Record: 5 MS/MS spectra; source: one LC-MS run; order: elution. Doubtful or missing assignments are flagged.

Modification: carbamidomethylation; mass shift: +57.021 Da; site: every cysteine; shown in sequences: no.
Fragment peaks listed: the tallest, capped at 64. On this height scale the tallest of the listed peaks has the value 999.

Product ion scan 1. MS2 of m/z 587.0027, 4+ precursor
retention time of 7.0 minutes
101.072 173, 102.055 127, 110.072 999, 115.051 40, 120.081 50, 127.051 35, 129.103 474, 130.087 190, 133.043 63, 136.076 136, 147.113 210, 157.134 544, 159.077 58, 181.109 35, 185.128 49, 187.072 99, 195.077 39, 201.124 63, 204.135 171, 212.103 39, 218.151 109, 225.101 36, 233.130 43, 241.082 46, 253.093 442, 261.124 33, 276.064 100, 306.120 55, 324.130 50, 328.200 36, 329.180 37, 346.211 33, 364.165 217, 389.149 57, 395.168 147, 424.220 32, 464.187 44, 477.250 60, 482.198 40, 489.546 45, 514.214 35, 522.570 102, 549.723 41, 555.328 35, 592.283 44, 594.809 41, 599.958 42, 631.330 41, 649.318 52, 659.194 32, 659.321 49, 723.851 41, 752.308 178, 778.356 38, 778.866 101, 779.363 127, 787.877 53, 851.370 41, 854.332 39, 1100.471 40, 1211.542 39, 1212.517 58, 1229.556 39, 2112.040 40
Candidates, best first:
1. HDAASQEDHDKPYVCDICGK, 99%
Modified residues: only the fixed ones
Molecular formula: C96H145N29O36S2
Calculated monoisotopic mass: 2343.9848 Da
Precursor error: -1.3 ppm
Taxon: Homo sapiens
Ion assignments:
* 101.072 = Imm-Q
* 102.055 = Imm-E
* 110.072 = Imm-H
* 127.051 = b2++
* 129.103 = y1-H2O+
* 130.087 = y1-NH3+
* 133.043 = Imm-C(cam)
* 136.076 = Imm-Y
* 147.113 = y1+
* 159.077 = AS internal
* 187.072 = DA internal
* 204.135 = y2+
* 225.101 = a2+
* 233.130 = PY-CO internal
* 253.093 = b2+
* 261.124 = PY internal
* 276.064 = CD internal
* 306.120 = b3-H2O+
* 324.130 = b3+
* 364.165 = y3+
* 389.149 = CDI internal
* 395.168 = b4+
* 464.187 = b5-H2O+
* 477.250 = y4+
* 482.198 = b5+
* 592.283 = y5+
* 752.308 = y6+
* 851.370 = y7+
* 854.332 = b8+

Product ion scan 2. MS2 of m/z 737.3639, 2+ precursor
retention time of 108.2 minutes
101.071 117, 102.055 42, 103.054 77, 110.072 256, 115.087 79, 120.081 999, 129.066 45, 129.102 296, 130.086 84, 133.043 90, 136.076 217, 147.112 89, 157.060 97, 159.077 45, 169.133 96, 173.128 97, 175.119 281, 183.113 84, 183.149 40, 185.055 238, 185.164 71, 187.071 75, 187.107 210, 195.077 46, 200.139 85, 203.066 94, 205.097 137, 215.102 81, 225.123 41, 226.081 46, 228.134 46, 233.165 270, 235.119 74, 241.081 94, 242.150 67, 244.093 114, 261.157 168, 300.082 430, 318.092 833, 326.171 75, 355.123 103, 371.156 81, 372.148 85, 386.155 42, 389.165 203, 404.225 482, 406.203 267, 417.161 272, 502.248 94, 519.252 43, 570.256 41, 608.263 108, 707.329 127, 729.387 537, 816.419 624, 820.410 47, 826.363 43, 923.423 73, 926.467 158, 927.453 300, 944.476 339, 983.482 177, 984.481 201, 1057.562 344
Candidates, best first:
1. N(deam)SDVLQSPLDSAAR, 99%
Modified residues: deamidation on N1
Molecular formula: C60H100N18O25
Calculated monoisotopic mass: 1472.7107 Da
Precursor error: +1.7 ppm
Taxon: Homo sapiens
Ion assignments:
* 101.071 = Imm-Q
* 159.077 = SA internal
* 175.119 = y1+
* 185.055 = b2-H2O+
* 187.107 = DV-CO internal
* 203.066 = b2+
* 215.102 = DV internal
* 242.150 = LQ internal
* 300.082 = b3-H2O+
* 318.092 = b3+
* 326.171 = PLD internal
* 389.165 = a4+
* 404.225 = y4+
* 417.161 = b4+
* 519.252 = y5+
* 729.387 = y7+
* 816.419 = y8+
* 926.467 = y9-H2O+
* 927.453 = y9-NH3+
* 944.476 = y9+
* 1057.562 = y10+

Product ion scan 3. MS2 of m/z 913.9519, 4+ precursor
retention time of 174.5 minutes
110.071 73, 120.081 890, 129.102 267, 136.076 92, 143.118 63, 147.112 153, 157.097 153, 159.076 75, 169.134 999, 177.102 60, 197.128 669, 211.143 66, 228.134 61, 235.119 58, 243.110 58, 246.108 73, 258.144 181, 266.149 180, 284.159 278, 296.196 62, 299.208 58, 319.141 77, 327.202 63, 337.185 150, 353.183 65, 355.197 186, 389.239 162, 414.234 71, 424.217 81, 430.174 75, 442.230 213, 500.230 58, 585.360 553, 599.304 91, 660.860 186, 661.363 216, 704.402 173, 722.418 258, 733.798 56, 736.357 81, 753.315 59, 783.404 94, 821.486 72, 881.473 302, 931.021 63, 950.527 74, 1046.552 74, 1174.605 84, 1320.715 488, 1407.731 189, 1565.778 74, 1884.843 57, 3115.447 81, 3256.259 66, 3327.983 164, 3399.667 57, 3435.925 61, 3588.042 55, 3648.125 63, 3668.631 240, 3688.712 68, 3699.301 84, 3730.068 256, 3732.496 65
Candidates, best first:
1. GAGFNQNN(deam)GAGSENFGLGVVPVSASPSSVEVHPVLEK, 55%
2. GAGFNQN(deam)NGAGSENFGLGVVPVSASPSSVEVHPVLEK, 10%
3. GAGFN(deam)QNNGAGSENFGLGVVPVSASPSSVEVHPVLEK, 10%
4. GAGFNQNNGAGSEN(deam)FGLGVVPVSASPSSVEVHPVLEK, 10%
5. something else, 15%
These differ only in where the modification sits.
Taxon: Homo sapiens
Ion assignments (best match):
* 110.071 = Imm-H
* 120.081 = Imm-F
* 129.102 = y1-H2O+
* 147.112 = y1+
* 228.134 = GLG internal
* 246.108 = SAS internal
* 258.144 = y2-H2O+
* 266.149 = PVS-H2O internal
* 284.159 = PVS internal
* 296.196 = VVP internal
* 319.141 = GFN internal
* 327.202 = GLGV internal
* 355.197 = PVSA internal
* 389.239 = y3+
* 430.174 = b5-NH3+
* 442.230 = PVSAS internal
* 500.230 = PSSVE internal
* 585.360 = y5+
* 599.304 = PSSVEV internal
* 660.860 = y12++
* 661.363 = y12++ isotope
* 704.402 = y6-H2O+
* 722.418 = y6+
* 783.404 = y15++
* 821.486 = y7+
* 881.473 = y17++
* 950.527 = y8+
* 1320.715 = y12+

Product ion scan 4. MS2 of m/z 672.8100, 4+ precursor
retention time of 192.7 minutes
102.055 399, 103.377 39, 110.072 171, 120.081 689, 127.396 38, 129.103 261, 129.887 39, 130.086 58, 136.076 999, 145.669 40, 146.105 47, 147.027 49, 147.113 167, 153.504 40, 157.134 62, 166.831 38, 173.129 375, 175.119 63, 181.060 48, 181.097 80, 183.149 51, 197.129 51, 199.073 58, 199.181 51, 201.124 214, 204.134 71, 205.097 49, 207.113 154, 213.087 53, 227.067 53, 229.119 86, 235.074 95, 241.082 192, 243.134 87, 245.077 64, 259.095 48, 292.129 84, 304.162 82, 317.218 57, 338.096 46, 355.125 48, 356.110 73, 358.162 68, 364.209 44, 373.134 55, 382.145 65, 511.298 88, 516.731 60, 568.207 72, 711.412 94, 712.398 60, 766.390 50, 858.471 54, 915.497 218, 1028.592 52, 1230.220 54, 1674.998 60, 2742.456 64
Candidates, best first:
1. M(ox)SFGEIEEDAYQEDLGFSLGHLGK, 90%
Modified residues: oxidation on M1
Molecular formula: C118H174N28O42S
Calculated monoisotopic mass: 2687.2061 Da
Precursor error: +1.8 ppm
Taxon: Homo sapiens
Ion assignments:
* 102.055 = Imm-E
* 110.072 = Imm-H
* 120.081 = Imm-F
* 129.103 = y1-H2O+
* 130.086 = y1-NH3+
* 136.076 = Imm-Y
* 147.113 = y1+
* 173.129 = SL-CO internal
* 201.124 = SL internal
* 204.134 = y2+
* 205.097 = FG internal
* 227.067 = ED-H2O internal
* 229.119 = DL internal
* 235.074 = b2+
* 241.082 = EE-H2O internal
* 243.134 = EI internal
* 245.077 = ED internal
* 259.095 = EE internal
* 292.129 = YQ internal
* 317.218 = y3+
* 355.125 = QED-H2O internal
* 358.162 = EDL internal
* 373.134 = QED internal
* 382.145 = b3+
* 511.298 = y5+
* 568.207 = b5+
* 711.412 = y7+
* 858.471 = y8+
* 915.497 = y9+
* 1028.592 = y10+

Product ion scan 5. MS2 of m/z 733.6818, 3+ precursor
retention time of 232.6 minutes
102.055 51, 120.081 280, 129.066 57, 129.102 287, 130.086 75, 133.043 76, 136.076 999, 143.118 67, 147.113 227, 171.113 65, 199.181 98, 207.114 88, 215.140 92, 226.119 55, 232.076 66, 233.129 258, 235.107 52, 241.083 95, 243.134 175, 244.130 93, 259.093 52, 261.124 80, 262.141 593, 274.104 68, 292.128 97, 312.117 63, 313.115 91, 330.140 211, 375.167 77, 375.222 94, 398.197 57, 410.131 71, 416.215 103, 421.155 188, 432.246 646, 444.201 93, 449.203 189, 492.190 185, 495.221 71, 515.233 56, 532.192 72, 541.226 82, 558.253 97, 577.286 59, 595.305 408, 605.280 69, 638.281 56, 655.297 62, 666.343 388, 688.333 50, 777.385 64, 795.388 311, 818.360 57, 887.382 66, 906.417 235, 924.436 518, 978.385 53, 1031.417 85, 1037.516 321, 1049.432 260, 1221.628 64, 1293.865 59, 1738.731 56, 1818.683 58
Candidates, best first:
1. N(deam)GTGINPYCALIEEAYGLDK, 98%
Modified residues: deamidation on N1
Molecular formula: C96H147N23O34S
Calculated monoisotopic mass: 2198.0202 Da
Precursor error: +1.6 ppm
Taxon: Homo sapiens
Ion assignments:
* 102.055 = Imm-E
* 129.102 = y1-H2O+
* 130.086 = y1-NH3+
* 133.043 = Imm-C(cam)
* 136.076 = Imm-Y
* 143.118 = GI-CO internal
* 147.113 = y1+
* 171.113 = GI internal
* 207.114 = AY-CO internal
* 215.140 = IE-CO internal
* 232.076 = CA internal
* 233.129 = PY-CO internal
* 235.107 = AY internal
* 241.083 = EE-H2O internal
* 243.134 = IE internal
* 244.130 = y2-H2O+
* 259.093 = EE internal
* 261.124 = PY internal
* 262.141 = y2+
* 274.104 = b3+
* 292.128 = AYG internal
* 313.115 = b4-H2O+
* 375.167 = NPY internal
* 375.222 = y3+
* 398.197 = y7++
* 416.215 = a5+
* 421.155 = PYC internal
* 432.246 = y4+
* 444.201 = b5+
* 449.203 = YGLD internal
* 492.190 = PYCA internal
* 541.226 = b6-NH3+
* 558.253 = b6+
* 595.305 = y5+
* 638.281 = b7-NH3+
* 655.297 = b7+
* 666.343 = y6+
* 777.385 = y7-H2O+
* 795.388 = y7+
* 818.360 = b8+
* 906.417 = y8-H2O+
* 924.436 = y8+
* 978.385 = b9+
* 1031.417 = b10-H2O+
* 1037.516 = y9+
* 1049.432 = b10+
* 1221.628 = y11+

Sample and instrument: The sample was taken from Homo sapiens. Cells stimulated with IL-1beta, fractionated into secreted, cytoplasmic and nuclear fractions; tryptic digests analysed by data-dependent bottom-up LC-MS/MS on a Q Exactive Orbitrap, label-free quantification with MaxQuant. The sample: strain: HUVEC (primary human umbilical vein endothelial cells); material: endothelial cells; treatment: interleukin 1-beta; extract: nuclear protein fraction; method: label-free DDA, Q Exactive. The protein sample was treated with trypsin for digestion. The fragmentation method was HCD.